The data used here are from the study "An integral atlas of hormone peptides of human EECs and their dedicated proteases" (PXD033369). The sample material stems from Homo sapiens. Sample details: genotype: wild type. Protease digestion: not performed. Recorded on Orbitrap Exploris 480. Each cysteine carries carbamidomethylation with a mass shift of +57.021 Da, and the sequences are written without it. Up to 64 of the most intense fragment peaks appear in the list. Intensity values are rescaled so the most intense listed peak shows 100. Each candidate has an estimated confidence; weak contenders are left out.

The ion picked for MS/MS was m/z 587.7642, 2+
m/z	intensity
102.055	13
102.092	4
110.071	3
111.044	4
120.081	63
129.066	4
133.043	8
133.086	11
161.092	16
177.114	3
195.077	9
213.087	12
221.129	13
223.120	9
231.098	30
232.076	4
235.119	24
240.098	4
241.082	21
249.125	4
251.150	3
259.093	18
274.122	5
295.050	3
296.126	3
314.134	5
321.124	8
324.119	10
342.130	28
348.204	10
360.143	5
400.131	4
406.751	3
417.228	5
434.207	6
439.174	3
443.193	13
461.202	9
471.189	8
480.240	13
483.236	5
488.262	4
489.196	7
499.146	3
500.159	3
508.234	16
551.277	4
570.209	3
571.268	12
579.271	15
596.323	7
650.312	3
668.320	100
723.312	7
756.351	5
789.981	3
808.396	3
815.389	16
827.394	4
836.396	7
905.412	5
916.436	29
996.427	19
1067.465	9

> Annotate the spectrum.
161.09 y2 +AA; 321.12 y3 +C; 434.21 y4 +I; 571.27 y5 +H; 668.32 y6 +P; 815.39 y7 +F; 916.44 y8 +T; 259.09 b2 +EE; 360.14 b3 +T; 241.08 b2-18; 342.13 b3-18; 489.20 b4-18; 723.31 b6-18; 836.40 b7-18; 996.43 b8-18; 1067.47 b9-18; 102.06 a1; 231.10 a2; 221.13 int(TF-28); 232.08 int(CA); 235.12 int(PH); 249.13 int(TF); 251.15 int(HI); 274.12 int(IC); 348.20 int(PHI); 483.24 int(TFPH); 508.23 int(PHIC); 579.27 int(PHICA); 110.07 imm H; 120.08 imm F; 133.04 imm C(cam)

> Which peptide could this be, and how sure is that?
EETFPHICAA (confidence 99%)

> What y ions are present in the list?
y2, y3, y4, y5, y6, y7 and y8.

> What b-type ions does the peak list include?
b2 and b3.